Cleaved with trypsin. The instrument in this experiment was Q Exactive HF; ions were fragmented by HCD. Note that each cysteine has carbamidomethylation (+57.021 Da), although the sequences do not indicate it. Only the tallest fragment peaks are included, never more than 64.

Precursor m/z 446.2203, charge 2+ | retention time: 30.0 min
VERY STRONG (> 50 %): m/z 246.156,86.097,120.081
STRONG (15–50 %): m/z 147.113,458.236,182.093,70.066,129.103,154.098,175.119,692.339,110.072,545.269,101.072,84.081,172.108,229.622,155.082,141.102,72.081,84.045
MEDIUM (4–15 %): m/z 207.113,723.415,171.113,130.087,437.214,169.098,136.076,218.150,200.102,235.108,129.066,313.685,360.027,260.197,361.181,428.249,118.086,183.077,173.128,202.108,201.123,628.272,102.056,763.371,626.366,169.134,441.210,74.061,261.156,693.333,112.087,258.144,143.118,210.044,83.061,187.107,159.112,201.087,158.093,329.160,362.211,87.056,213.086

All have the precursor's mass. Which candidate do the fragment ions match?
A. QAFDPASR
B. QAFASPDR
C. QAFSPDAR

C fits best.

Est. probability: 0.99
Ion assignments:
  70.066 P immonium
  84.045 Q-NH3 immonium
  101.072 a_1
  112.087 R-NH3 immonium
  120.081 F immonium
  158.093 y_1-NH3
  172.108 a_2
  175.119 y_1
  182.093 b_2-H2O
  183.077 b_2-NH3
  200.102 b_2
  207.113 internal-FS-CO
  213.086 internal-PD
  229.622 y_4^2
  235.108 internal-FS
  246.156 y_2
  329.160 b_3-H2O
  361.181 y_3
  437.214 precursor-H2O^2
  441.210 y_4-NH3
  458.236 y_4
  545.269 y_5
  628.272 b_6-H2O
  692.339 y_6
  763.371 y_7